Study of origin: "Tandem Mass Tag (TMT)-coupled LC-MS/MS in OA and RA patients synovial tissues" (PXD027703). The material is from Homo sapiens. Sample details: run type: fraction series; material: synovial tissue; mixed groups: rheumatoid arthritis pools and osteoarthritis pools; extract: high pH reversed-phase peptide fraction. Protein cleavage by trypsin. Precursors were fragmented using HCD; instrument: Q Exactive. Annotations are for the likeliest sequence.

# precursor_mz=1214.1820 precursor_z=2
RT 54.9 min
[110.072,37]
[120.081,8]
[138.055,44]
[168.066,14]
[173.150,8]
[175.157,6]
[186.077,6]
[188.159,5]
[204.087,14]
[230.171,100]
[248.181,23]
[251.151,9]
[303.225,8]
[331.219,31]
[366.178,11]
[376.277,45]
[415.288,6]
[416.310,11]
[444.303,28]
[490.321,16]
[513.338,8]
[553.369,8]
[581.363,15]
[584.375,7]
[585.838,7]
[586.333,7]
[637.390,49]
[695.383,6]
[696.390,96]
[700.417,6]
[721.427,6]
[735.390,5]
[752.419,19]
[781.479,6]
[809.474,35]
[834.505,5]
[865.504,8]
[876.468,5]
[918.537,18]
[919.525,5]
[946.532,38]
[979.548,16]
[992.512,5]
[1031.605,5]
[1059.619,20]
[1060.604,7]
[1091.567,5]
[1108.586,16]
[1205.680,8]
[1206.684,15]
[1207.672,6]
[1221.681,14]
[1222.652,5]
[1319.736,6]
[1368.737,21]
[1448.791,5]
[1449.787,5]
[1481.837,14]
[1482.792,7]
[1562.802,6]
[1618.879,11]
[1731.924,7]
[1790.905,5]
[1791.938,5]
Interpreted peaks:
m/z 376.277: y1
m/z 490.321: y2
m/z 637.390: y3
m/z 752.419: y4
m/z 865.504: y5
m/z 979.548: y6
m/z 1108.586: y7
m/z 1221.681: y8
m/z 1368.737: y9
m/z 1481.837: y10
m/z 1618.879: y11
m/z 331.219: b1
m/z 444.303: b2
m/z 581.363: b3
m/z 696.390: b4
m/z 809.474: b5
m/z 946.532: b6
m/z 1059.619: b7
m/z 1206.684: b8
m/z 735.390: y4-NH3
m/z 1091.567: y7-NH3
m/z 303.225: a1
m/z 416.310: a2
m/z 553.369: a3
m/z 781.479: a5
m/z 918.537: a6
m/z 251.151: internal IH
m/z 366.178: internal IHD
m/z 110.072: H immonium
m/z 120.081: F immonium
m/z 230.171: whole tag
ID: [+229.1629]-TIHDLHLFIENIDFNK[+229.1629] [almost certain, 99%]
Modified residues: a TMT 6/10/11-plex tag on the N-terminus and a TMT 6/10/11-plex tag on K16
Formula: C107[13C]8H177N25[15N]2O30
Theoretical neutral mass: 2426.3364 Da
Bond coverage: 15 of 15
Source protein: Apolipoprotein B-100 (APOB, P04114)
Location: 2225-2240
Residues the ladder does not order: none